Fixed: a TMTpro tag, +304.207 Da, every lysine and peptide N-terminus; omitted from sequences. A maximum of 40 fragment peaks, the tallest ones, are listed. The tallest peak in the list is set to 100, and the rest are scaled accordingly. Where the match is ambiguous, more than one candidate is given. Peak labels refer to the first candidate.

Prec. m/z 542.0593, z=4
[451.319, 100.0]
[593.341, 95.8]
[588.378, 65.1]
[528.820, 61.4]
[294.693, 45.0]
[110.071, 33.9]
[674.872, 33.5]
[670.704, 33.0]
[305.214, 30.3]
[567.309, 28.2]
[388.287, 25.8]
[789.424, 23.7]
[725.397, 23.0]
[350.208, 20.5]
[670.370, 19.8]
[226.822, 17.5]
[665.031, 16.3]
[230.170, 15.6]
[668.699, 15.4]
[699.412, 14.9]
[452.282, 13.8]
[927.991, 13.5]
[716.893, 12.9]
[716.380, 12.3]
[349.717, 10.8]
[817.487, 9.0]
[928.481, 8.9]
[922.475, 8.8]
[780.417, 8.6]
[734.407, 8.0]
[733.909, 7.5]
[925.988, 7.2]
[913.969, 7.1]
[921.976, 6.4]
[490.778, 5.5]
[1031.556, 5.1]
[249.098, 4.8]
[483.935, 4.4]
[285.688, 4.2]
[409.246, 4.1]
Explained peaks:
* 110.071 = immonium H
* 294.693 = y2 2+
* 305.214 = intact tag
* 350.208 = y3-NH3 2+
* 409.246 = y4 2+
* 451.319 = y1
* 452.282 = b1
* 490.778 = y5 2+
* 528.820 = b4 2+
* 567.309 = b2
* 588.378 = y2
* 593.341 = b5 2+
* 674.872 = b6 2+
* 699.412 = y3-NH3
* 725.397 = b7 2+
* 780.417 = b8-H2O 2+
* 789.424 = b8 2+
* 817.487 = y4
Proposed sequence: FDGKEYTQHK [99%]
Matched intensity: 70% | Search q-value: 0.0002 | Taxon: Bdellovibrio bacteriovorus | Observed mass: 2164.208 Da

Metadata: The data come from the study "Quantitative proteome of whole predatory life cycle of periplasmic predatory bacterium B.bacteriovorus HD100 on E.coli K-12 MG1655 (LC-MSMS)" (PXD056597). Sample species: Bdellovibrio bacteriovorus HD100. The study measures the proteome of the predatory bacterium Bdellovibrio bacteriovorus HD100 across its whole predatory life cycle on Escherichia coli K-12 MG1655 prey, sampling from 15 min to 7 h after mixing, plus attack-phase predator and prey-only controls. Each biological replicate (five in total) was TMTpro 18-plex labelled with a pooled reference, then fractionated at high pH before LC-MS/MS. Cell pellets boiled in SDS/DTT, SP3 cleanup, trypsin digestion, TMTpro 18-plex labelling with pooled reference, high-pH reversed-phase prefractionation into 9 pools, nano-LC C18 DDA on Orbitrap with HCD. The sample: strain: HD100 and K-12 MG1655; material: cell pellet; genotype: wild type; medium: Ca/HEPES buffer. The protein sample was treated with trypsin for digestion. The measurements were made on Orbitrap Fusion Lumos.